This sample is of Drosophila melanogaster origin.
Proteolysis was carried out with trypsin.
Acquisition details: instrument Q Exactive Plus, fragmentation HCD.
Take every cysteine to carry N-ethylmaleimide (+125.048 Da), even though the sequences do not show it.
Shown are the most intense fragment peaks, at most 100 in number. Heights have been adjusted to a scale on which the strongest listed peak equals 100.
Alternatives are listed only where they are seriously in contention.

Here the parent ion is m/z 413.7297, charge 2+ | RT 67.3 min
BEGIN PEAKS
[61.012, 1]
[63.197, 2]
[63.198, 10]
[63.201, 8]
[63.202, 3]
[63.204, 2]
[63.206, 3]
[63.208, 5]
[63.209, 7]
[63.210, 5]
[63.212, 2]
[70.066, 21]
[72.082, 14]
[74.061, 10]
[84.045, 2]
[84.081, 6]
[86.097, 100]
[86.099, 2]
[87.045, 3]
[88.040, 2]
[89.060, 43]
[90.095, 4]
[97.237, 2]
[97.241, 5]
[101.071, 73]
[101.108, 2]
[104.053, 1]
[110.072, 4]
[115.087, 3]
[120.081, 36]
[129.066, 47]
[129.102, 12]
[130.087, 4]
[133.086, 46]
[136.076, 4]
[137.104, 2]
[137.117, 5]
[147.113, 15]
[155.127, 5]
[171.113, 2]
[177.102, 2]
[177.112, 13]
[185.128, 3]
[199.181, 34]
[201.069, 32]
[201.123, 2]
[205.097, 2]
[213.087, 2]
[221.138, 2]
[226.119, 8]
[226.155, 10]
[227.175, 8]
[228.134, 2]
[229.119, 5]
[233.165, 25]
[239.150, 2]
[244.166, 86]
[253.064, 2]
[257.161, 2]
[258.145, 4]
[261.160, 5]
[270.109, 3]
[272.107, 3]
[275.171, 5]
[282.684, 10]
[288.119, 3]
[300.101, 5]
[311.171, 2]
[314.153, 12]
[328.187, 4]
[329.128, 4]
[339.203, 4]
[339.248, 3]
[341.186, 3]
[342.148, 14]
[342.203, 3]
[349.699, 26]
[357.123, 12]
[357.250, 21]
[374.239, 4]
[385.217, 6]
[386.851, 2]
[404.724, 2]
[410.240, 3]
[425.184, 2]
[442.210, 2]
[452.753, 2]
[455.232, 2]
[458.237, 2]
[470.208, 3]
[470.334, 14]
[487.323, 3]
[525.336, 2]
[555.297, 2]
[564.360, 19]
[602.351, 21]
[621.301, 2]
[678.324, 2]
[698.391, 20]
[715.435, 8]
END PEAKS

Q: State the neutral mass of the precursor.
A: A neutral mass of 825.445 Da follows from (m/z − 1.00728) × 2.

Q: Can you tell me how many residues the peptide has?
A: 7 residues.

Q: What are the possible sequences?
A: GACLLPK, firm, 99%

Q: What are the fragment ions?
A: y1 147.11; y2 244.17; y3 357.25; y4 470.33; y5 698.39; y5++ 349.70; y6++ 385.22; b2 129.07; b3 357.12; b4 470.21; y1-H2O 129.10; y1-NH3 130.09; y2-H2O 226.16; y5-NH3++ 341.19; a2 101.07; a3 329.13; a4 442.21; p-H2O++ 404.72; internal LL-CO 199.18; internal LL 227.18; internal AC-CO 272.11; internal AC 300.10; internal CL-CO 314.15; internal CL 342.15; internal CLL 455.23; imm. P 70.07; imm. K-NH3 84.08; imm. L/I 86.10; imm. K 101.11

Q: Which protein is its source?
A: Albumin (ALB, P02769, Bos taurus), residues 198 to 204.

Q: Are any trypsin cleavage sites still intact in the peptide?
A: Missed cleavages: none.

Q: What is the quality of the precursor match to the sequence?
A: Since the calculated m/z is 413.7282, the error works out to +3.6 ppm.

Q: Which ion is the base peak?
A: Ion imm. L/I is the peak at m/z 86.097: the immonium ion of leucine or isoleucine.